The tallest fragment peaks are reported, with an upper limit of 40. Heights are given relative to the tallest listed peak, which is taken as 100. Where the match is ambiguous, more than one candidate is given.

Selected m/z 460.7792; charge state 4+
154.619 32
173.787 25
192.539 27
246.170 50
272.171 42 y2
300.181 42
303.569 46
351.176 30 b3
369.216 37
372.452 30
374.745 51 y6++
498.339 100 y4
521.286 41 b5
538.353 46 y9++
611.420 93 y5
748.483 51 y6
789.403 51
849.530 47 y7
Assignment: VNHIGPFLLTHLLLPR
Assignment confidence: confident, 99%
Molecular formula: C88H142N24O19; Theoretical neutral mass: 1839.0883 Da; Precursor error: -0.3 ppm; Matched intensity: 60%; Species: Bos taurus; Stretches of unproven order: V1-H3, I4-G5, P6-F7, P15-R16

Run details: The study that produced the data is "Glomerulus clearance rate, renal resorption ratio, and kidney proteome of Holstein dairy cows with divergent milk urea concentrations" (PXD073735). The sample originates from Bos taurus. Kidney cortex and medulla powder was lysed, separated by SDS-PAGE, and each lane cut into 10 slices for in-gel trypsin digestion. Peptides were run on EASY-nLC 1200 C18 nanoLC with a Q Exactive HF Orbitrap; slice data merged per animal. Experimental condition: strain: German Holstein; material: kidney cortex and medulla; medium: total mixed ration, 15% crude protein. Digestion: trypsin. The peptides were measured on Q Exactive HF.